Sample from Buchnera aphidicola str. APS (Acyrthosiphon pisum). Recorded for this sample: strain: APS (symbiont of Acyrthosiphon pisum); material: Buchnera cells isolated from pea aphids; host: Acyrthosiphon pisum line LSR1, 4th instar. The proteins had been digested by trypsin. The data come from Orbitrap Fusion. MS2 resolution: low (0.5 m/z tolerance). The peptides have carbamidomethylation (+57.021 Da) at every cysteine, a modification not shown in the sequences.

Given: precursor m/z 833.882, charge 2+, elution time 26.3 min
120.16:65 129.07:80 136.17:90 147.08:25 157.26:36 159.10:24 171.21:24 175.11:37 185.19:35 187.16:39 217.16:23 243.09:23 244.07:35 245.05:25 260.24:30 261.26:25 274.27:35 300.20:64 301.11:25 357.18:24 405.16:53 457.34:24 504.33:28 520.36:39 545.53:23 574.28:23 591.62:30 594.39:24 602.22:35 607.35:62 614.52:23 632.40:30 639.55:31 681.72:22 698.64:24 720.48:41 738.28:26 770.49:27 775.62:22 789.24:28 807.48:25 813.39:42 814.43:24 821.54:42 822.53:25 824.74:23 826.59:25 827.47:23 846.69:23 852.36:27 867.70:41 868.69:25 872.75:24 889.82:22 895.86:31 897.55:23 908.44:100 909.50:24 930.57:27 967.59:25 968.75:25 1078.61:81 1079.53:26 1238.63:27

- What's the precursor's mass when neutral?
  Applying (m/z − 1.00728) × 2 yields 1665.749 Da.

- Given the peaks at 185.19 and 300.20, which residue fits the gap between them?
  The spacing comes out at 115.01. That corresponds to aspartate (D), residue mass 115.03.

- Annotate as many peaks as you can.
  129.07 -> y1-H2O, 147.08 -> y1, 157.26 -> a2, 185.19 -> b2, 243.09 -> y2-H2O, 300.20 -> b3, 405.16 -> y4, 520.36 -> y5, 607.35 -> y6, 720.48 -> y7, 821.54 -> y8, 822.53 -> y8 iso1, 908.44 -> y9, 909.50 -> y9 iso1, 1078.61 -> y11, 1079.53 -> y11 iso1, 1238.63 -> y12

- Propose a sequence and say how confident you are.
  {"LADECGLSTLSDSGNK": "99%"}

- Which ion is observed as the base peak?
  The ion at m/z 908.44 is y9, corresponding to the last 9 residues (STLSDSGNK), charge 1+.

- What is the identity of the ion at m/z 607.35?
  m/z 607.35, ion y6, the last 6 residues (SDSGNK), charge 1+.